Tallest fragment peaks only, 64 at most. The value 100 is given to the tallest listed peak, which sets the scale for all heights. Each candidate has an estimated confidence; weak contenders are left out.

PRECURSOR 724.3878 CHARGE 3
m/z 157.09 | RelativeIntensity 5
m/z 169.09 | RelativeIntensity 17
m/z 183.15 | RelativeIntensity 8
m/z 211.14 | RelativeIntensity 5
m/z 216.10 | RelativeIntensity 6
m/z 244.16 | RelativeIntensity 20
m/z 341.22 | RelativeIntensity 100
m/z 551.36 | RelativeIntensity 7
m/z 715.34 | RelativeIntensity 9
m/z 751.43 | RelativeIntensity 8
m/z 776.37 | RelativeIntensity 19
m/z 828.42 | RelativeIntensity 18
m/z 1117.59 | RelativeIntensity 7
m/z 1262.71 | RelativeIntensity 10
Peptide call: NTFANLALPLFAM(+15.99)AEPIPPK
Certainty: 90%
Molecular formula: C102H159N23O27S | Theoretical neutral mass: 2170.1496 Da | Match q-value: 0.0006 | Protein's organism: Chlamydomonas reinhardtii | Precursor neutral mass: 2170.142 Da
Fragment annotation: {"244.16": "y2", "341.22": "y3", "551.36": "y5", "751.43": "y7", "216.10": "b2", "1262.71": "y12-CH4SO", "715.34": "b7-NH3", "828.42": "b8-NH3", "183.15": "LP-CO internal", "211.14": "LP internal"}

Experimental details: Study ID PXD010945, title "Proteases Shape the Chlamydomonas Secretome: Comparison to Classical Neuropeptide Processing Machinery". The specimen is from Chlamydomonas reinhardtii. The peptides come from proteins digested with trypsin. For these measurements the instrument was Orbitrap Fusion.